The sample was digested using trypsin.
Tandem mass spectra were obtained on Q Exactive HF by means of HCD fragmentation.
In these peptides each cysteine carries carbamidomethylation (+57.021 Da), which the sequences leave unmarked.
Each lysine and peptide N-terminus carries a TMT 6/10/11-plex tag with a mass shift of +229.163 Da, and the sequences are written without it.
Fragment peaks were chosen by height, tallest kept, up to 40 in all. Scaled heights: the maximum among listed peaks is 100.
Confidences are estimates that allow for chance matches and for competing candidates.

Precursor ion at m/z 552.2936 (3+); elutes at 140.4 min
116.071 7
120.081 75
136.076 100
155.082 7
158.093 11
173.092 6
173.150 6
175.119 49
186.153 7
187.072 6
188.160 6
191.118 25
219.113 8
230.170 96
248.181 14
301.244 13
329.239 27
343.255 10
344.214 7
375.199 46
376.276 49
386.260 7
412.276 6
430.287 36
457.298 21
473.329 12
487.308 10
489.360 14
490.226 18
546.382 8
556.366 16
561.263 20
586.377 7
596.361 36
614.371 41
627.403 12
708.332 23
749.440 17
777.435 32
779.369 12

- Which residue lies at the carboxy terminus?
  R, that is, arginine.

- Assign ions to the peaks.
  175.119,y1 +R
375.199,y3 +AE
490.226,y4 +D
561.263,y5 +A
708.332,y6 +F
779.369,y7 +A
329.239,b1 +V
430.287,b2 +T
614.371,b4 +PS
777.435,b5 +Y
158.093,y1-NH3
412.276,b2-H2O
596.361,b4-H2O
301.244,a1
586.377,a4
749.440,a5
187.072,internal-AD
191.118,internal-AF-CO
219.113,internal-AF
120.081,imm. F
136.076,imm. Y
230.170,intact tag

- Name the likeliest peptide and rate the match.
  VTPSYVAFADAER
Conf.: confident

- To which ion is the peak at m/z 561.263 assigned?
  The ion at m/z 561.263 is y5, corresponding to the last 5 residues (ADAER), charge 1+.

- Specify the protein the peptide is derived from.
  Heat shock protein 70 (EMIHUDRAFT_442092, R1F8P6), residues 57 to 69 (other genes whose proteins hold it: 1).

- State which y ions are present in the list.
  y1, y3, y4, y5, y6 and y7.

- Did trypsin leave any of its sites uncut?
  No missed sites.